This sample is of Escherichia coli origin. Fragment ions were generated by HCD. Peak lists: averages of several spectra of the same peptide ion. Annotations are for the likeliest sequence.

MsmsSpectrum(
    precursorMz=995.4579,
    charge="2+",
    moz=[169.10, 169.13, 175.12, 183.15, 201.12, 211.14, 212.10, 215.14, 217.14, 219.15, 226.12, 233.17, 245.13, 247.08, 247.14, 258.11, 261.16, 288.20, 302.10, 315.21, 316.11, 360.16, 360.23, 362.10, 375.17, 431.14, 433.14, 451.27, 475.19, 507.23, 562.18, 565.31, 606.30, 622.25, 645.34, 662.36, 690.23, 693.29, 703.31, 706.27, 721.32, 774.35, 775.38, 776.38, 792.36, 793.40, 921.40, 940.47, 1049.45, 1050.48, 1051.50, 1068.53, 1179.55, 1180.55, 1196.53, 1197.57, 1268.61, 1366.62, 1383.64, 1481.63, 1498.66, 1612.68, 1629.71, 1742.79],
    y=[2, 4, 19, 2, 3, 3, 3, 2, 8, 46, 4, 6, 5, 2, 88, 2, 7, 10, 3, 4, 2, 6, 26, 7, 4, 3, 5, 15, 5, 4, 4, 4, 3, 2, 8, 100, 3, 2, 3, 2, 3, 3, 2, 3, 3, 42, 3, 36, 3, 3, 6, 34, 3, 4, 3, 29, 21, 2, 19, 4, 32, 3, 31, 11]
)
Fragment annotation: y(5) at 662.36, b(2) at 247.14, a(2) at 219.15, y(6) at 793.40, y(7) at 940.47, b(3) at 360.23, y(1) at 175.12, y(3) at 451.27, y(2) at 288.20, y(5)-NH3 at 645.34, internal IM-CO at 217.14, internal MDD at 362.10, internal FI at 261.16, internal FI-CO at 233.17, internal IMD at 360.16, internal IMDD at 475.19, internal IM at 245.13, internal MDDA at 433.14, y(4) at 565.31, y(9)-H2O at 1180.55, internal PNY at 375.17, internal FIMD at 507.23, y(12)-H2O at 1481.63, internal DDAE at 431.14, b(8) at 921.40, internal DDA at 302.10, y(13)-H2O at 1612.68, y(6)-NH3 at 776.38, b(6)-H2O at 703.31, b(6) at 721.32, b(7) at 792.36, b(5) at 606.30, internal PN at 212.10, b(7)-H2O at 774.35, internal DAE at 316.11, internal MD at 247.08, y(11)-H2O at 1366.62
Possible identities: {"VFIMDDAEQ(deam)FMPNYLR": "confident"}
PTMs: deamidation on Q9; Calculated monoisotopic mass: 1988.9012 Da; Organism: Escherichia coli; Order not fixed by the main ion series: V1-F2, M4-D5